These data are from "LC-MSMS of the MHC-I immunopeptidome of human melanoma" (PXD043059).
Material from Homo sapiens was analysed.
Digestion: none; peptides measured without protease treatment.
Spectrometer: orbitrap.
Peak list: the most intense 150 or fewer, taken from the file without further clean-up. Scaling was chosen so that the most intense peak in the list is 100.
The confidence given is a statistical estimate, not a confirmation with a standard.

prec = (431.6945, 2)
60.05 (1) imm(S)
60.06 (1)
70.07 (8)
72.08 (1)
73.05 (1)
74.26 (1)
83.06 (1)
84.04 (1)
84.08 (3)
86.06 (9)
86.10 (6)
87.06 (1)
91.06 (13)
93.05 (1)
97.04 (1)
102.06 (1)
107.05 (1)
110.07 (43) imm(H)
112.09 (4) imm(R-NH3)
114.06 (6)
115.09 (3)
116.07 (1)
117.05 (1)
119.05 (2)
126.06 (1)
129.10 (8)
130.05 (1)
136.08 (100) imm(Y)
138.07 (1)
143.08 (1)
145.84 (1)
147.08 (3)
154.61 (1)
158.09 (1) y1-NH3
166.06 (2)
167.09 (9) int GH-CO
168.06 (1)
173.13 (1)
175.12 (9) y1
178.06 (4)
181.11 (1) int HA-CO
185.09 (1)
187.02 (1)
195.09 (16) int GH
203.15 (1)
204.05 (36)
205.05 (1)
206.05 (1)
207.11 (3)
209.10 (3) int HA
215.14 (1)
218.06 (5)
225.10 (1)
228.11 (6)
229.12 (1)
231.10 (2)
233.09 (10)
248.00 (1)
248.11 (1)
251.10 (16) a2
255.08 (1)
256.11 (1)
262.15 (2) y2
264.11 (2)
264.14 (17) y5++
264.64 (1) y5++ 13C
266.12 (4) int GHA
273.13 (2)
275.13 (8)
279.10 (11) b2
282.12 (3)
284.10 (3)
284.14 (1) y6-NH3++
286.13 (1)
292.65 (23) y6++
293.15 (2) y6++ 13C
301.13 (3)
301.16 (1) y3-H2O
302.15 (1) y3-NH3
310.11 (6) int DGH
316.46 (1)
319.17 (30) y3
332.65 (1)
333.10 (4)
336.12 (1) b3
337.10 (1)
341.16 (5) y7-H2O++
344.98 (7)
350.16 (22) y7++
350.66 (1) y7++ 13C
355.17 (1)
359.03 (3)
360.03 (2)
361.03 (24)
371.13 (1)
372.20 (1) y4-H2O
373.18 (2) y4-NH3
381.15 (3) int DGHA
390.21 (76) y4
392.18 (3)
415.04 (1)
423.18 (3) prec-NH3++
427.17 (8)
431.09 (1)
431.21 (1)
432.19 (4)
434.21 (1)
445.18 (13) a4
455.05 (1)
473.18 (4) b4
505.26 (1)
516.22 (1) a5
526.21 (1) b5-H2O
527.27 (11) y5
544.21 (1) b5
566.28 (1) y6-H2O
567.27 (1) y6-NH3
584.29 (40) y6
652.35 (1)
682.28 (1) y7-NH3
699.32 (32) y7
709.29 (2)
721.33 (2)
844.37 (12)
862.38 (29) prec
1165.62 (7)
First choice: YDGHAGSR (confident)
Modifications: none; Calculated mass: 861.3729 Da; Mass error: +1.8 ppm; Species: Homo sapiens; Observed mass: 861.374 Da; Stretches of unproven order: none